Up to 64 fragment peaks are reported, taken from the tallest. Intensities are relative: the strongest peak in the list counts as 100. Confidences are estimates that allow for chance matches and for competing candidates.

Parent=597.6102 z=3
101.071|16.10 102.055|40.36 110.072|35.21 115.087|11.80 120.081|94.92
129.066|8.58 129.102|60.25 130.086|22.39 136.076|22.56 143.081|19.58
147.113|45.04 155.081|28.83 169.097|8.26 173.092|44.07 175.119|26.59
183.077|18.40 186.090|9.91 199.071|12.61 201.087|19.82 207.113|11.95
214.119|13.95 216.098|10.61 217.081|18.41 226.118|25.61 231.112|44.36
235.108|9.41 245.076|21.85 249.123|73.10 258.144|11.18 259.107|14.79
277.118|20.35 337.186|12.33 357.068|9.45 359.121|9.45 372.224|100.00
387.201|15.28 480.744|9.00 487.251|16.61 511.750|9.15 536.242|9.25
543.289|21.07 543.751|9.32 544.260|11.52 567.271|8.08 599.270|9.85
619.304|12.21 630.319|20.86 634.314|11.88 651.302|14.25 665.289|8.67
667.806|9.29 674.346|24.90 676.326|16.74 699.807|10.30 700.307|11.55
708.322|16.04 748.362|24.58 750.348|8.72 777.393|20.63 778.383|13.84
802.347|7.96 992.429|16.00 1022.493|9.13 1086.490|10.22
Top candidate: EFVNSQGLNHEQNM(ox)K
Match confidence: very high, 99%
Competing matches: nothing close
Modified residues: oxidation on M14
Elemental formula: C74H115N23O27S
Share of listed intensity explained: 41%
From protein: Eukaryotic translation initiation factor 3 subunit M (eIF3m, Q7JVI3)
Protein positions: 262-276
Peak labels:
ion	m/z
immonium F	120.08
a2+	249.12
y1-H2O+	129.10
y1+	147.11
a1+	102.06
immonium H	110.07
y1-NH3+	130.09
b2+	277.12
immonium Q	101.07
y12++	708.32
b2-H2O+	259.11
y11++	651.30
y12-NH3++ isotope	700.31
y12-NH3++	699.81
y9+	1086.49
y10-NH3++	599.27
y9++	543.75
y4+	536.24
y9-CH4SO++	511.75
y9-CH4SO+	1022.49
y5+	665.29
y6+	802.35

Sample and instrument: The sample analysed here came from Drosophila melanogaster. The protein sample was treated with trypsin for digestion. Spectra from Q Exactive, fragmentation method HCD.